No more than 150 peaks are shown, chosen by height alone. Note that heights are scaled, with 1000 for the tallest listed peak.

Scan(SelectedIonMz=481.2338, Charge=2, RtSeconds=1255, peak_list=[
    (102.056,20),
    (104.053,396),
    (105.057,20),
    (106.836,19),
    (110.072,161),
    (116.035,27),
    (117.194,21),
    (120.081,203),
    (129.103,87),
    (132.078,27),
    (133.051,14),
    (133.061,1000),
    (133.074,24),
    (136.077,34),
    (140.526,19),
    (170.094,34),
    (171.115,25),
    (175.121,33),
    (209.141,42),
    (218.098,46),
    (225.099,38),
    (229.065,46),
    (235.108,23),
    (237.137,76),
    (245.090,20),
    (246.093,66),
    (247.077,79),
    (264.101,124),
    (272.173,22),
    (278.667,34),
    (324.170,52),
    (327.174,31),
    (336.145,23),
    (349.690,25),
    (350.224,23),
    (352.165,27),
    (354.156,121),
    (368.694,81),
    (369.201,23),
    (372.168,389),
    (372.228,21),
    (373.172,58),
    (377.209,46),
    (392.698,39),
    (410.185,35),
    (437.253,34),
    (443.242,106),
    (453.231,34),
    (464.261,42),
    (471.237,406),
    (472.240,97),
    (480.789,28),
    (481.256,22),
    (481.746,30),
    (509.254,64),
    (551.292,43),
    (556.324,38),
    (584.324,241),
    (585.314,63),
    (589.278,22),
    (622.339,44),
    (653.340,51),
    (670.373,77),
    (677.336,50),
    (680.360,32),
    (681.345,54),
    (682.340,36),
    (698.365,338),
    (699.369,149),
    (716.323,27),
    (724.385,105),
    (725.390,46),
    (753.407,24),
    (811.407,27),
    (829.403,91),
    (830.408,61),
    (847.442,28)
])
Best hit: FSHVINMN [0.99]
Mods: none | Chemical formula: C42H64N12O12S | Precursor mass error: +4.5 ppm | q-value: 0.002
Fragment annotation: 133.061 (y1); 471.237 (b4); 104.053 (Imm-M); 372.168 (b3); 698.365 (b6); 584.324 (b5); 120.081 (Imm-F); 110.072 (Imm-H); 699.369 (b6 iso1); 264.101 (y2); 354.156 (b3-18); 443.242 (a4); 472.240 (b4 iso1); 829.403 (b7); 247.077 (y2-17); 670.373 (a6); 237.137 (internal-HV); 246.093 (y2-18); 830.408 (b7 iso1); 373.172 (b3 iso1); 681.345 (b6-17); 324.170 (internal-SHV); 464.261 (internal-HVIN); 209.141 (internal-HV-28); 225.099 (internal-SH); 556.324 (a5); 437.253 (internal-SHVI); 453.231 (b4-18); 680.360 (b6-18); 116.035 (y1-17); 349.690 (b6^2+); 235.108 (b2); 105.057 (Imm-M iso1)

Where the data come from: Origin (species): Desulfofundulus sp. TPOSR. The enzyme used for digestion was trypsin. Precursors were fragmented using HCD; instrument: Orbitrap Exploris 480.